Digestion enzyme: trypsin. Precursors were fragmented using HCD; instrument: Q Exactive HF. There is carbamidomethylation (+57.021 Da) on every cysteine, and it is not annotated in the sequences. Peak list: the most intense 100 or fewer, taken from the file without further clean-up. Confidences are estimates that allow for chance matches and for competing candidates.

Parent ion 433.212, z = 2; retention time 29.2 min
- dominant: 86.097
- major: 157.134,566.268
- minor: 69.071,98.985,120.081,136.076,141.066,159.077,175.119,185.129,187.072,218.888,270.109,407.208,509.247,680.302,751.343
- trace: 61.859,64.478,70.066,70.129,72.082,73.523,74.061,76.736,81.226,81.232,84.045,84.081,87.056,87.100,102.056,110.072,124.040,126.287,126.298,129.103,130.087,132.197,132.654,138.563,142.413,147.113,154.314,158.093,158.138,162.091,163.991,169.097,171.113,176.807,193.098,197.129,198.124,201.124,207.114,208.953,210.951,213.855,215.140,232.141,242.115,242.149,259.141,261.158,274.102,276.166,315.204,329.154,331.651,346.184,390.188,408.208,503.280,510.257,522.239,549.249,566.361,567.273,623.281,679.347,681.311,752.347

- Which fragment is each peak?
  y1+ at 175.119; y2+ at 232.141; y3+ at 346.184; y4+ at 509.247; y5+ at 566.268; y6+ at 679.347; b2+ at 187.072; y1-NH3+ at 158.093; y3-NH3+ at 329.154; a2+ at 159.077; IG internal at 171.113; immonium E-H2O at 84.045; immonium L/I at 86.097; immonium N at 87.056; immonium E at 102.056; immonium Y at 136.076; immonium L/I isotope at 87.100; y5+ isotope at 567.273

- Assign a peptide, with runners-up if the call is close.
  - GEIGYNGR (prob. 0.99)

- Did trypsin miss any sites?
  There are none.

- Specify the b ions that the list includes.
  b2.

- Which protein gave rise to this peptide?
  Viking, isoform A (vkg, Q9VMV5), residues 954 to 961.

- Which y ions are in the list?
  y1, y2, y3, y4, y5 and y6.